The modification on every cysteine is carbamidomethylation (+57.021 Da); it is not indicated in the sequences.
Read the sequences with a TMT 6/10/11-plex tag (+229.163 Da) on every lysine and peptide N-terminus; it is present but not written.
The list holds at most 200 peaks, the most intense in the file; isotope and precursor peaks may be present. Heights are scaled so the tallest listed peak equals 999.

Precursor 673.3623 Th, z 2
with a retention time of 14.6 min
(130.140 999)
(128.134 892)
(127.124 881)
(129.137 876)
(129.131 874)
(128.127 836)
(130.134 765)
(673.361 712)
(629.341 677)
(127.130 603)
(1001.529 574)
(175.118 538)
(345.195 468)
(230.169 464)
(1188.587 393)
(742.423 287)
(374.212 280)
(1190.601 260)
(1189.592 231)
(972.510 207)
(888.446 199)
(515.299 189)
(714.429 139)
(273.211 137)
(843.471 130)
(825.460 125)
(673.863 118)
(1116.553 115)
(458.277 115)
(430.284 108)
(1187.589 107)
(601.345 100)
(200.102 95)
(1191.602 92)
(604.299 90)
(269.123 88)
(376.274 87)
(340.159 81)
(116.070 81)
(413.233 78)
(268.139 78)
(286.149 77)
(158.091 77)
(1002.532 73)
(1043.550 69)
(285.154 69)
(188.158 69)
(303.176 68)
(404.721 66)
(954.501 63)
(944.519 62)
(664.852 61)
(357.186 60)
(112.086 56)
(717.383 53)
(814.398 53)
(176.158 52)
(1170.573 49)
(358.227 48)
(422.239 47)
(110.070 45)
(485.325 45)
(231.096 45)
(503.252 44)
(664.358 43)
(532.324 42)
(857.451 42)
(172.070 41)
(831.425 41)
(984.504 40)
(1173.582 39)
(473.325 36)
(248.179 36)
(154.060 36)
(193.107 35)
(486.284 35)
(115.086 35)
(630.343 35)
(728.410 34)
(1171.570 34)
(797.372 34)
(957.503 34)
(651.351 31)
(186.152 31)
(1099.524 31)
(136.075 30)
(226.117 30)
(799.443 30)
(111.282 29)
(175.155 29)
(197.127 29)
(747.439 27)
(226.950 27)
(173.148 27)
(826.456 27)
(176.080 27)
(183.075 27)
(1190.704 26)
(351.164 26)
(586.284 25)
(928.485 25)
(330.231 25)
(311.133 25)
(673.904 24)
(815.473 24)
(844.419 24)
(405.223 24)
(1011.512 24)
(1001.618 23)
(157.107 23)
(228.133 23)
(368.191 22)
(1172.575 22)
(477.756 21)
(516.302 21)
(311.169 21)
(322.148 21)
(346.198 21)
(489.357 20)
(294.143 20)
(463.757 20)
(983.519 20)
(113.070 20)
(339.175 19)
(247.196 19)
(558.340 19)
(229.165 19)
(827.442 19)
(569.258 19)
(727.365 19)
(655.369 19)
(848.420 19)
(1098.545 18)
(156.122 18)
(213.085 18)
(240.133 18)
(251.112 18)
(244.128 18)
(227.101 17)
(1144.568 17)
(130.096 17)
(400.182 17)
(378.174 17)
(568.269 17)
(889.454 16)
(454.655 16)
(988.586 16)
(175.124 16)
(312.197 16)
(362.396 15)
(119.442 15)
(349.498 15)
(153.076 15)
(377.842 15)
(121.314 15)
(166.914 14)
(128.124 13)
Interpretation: DLGNLTEAQR
Certainty: confident, 99%
PTMs: only the fixed ones; Elemental formula: C53[13C]4H97N16[15N]O20; Calculated mass: 1344.7200 Da; Precursor mass error: -7.4 ppm; Matched intensity: 77%; Bond coverage: 9 of 9; Observed mass: 1344.710 Da
What each peak is:
Imm-R-NH3: 112.086
tag reporter: 127.124
tag reporter: 127.130
tag reporter: 128.124
tag reporter: 128.127
tag reporter: 128.134
tag reporter: 129.131
tag reporter: 129.137
tag reporter: 130.134
tag reporter: 130.140
y1-H2O: 157.107
y1-NH3: 158.091
internal GN: 172.070
y1: 175.118
internal AQ: 200.102
internal TE-H2O: 213.085
internal NL: 228.133
whole tag: 230.169
internal TE: 231.096
internal LGN: 285.154
y2-NH3: 286.149
y5-NH3²⁺: 294.143
y2: 303.176
b1: 345.195
b1+i: 346.198
y3-NH3: 357.186
y3: 374.212
a2: 430.284
b2: 458.277
y4: 503.252
b3: 515.299
b3+i: 516.302
y5-H2O: 586.284
a4: 601.345
y5: 604.299
b4: 629.341
b4+i: 630.343
prec-H2O²⁺: 664.358
prec-NH3²⁺: 664.852
prec²⁺: 673.361
prec²⁺+i: 673.863
a5: 714.429
y6: 717.383
b5: 742.423
y7-NH3: 814.398
a6: 815.473
b6-H2O: 825.460
y7: 831.425
b6: 843.471
y8: 888.446
y8+i: 889.454
a7: 944.519
b7-H2O: 954.501
b7: 972.510
y9-H2O: 983.519
y9-NH3: 984.504
y9: 1001.529
y9+i: 1002.532
b8: 1043.550

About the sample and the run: Digestion: trypsin. Fragmentation method: HCD.